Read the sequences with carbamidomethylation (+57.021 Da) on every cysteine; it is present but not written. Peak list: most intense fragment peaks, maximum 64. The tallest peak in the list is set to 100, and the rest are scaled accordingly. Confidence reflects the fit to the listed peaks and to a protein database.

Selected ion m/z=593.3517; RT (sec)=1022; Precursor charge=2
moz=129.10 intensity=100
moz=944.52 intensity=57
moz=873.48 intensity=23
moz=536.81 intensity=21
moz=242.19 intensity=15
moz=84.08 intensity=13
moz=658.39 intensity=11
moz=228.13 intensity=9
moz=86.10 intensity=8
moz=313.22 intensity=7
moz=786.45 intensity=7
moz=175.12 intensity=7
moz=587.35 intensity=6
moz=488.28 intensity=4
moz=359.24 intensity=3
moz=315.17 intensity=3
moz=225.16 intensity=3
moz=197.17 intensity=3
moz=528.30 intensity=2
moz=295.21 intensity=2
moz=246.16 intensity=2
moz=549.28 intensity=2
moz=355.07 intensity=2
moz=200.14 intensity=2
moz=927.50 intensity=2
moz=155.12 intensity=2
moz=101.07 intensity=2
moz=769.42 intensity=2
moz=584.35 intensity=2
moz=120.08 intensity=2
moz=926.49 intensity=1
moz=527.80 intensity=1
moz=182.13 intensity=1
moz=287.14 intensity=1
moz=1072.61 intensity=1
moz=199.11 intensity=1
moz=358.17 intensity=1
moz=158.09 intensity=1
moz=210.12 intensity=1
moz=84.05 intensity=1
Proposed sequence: LKASQAVELAR
ID confidence: firm
Modified residues: none
Molecular formula: C51H92N16O16
Precursor mass error: +0.9 ppm
Share of listed intensity explained: 61%
Cleavages seen: 10 of 10
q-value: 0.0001
Source protein: Outer membrane efflux protein domain protein (MXAN_6487, Q1CYB4)
Protein positions: 359-369
Measured neutral mass: 1184.689 Da
Fragment ions:
84.05 Imm-E-H2O
84.08 Imm-K-NH3
86.10 Imm-L/I
101.07 Imm-Q
158.09 y1-NH3+
175.12 y1+
200.14 internal KA
225.16 b2-NH3+
242.19 b2+
246.16 y2+
287.14 internal ASQ
295.21 b3-H2O+
313.22 b3+
358.17 internal ASQA
359.24 y3+
488.28 y4+
527.80 y10-H2O++
536.81 y10++
584.35 precursor-H2O++
587.35 y5+
658.39 y6+
769.42 y7-NH3+
786.45 y7+
873.48 y8+
944.52 y9+
1072.61 y10+

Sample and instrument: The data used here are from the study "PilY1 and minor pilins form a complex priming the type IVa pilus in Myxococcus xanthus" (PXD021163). The sample was obtained from Myxococcus xanthus DK 1622. Sample conditions: strain: DK1622 derivative. Protein cleavage by trypsin. Data were collected on Q Exactive.